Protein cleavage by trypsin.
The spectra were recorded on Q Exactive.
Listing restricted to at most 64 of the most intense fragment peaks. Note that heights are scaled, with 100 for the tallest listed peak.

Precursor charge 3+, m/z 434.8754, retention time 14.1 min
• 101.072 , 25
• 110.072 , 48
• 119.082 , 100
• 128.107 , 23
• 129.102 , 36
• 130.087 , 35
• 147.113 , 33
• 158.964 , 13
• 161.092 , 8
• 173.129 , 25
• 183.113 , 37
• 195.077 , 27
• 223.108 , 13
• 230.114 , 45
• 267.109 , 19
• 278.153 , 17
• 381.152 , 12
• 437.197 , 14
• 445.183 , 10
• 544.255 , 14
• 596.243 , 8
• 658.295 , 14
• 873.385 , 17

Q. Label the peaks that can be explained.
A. 101.072 immonium Q; 110.072 immonium H; 129.102 y1-18; 130.087 y1-17; 147.113 y1; 230.114 b2; 278.153 y2; 381.152 int(NHE); 437.197 y7(2+); 544.255 y4; 658.295 y5; 873.385 y7

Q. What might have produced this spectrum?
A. TQVTSQNHEMK
Estimated confidence: high, 99%

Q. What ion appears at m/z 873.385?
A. mz=873.385; ion=y7; description=the last 7 residues (SQNHEMK), charge 1+

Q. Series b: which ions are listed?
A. b2.

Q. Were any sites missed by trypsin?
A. None present.

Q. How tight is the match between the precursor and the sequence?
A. That is an error of +0.7 ppm, since the calculated m/z is 434.8751.